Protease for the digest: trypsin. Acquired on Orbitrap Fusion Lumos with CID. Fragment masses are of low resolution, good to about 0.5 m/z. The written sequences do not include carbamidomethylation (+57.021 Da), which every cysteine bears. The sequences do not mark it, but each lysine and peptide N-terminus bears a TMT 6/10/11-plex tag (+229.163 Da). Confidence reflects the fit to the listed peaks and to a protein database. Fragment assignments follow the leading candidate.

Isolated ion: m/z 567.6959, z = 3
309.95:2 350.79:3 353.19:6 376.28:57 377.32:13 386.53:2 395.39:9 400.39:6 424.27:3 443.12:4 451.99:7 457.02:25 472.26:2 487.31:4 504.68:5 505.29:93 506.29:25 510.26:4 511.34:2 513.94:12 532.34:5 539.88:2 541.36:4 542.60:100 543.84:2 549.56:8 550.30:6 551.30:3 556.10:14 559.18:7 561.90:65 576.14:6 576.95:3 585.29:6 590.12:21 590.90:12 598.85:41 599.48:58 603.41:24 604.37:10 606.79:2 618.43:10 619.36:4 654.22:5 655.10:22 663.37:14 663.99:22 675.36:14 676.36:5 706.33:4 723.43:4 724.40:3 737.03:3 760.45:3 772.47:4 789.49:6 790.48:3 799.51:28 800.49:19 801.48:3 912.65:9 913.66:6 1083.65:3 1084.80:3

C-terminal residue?
Lysine (K)

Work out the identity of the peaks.
376.28  y1
395.39  y5²⁺
400.39  b5²⁺
451.99  y6²⁺
457.02  b6²⁺
472.26  b2-H2O
487.31  y2-H2O
505.29  y2
506.29  y2 M+1
513.94  b7²⁺
542.60  b8²⁺
561.90  precursor-H2O³⁺
590.12  b9-H2O²⁺
598.85  b9²⁺
603.41  b3
604.37  b3 M+1
618.43  y3
619.36  y3 M+1
663.37  b10²⁺ or y10²⁺
675.36  y4
676.36  y4 M+1
772.47  y5-NH3
789.49  y5
790.48  y5 M+1
799.51  b5
912.65  b6
913.66  b6 M+1
1083.65  b8

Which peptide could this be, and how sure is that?
FLIPVLNGLEK
P(correct): 99%
Other possibilities: -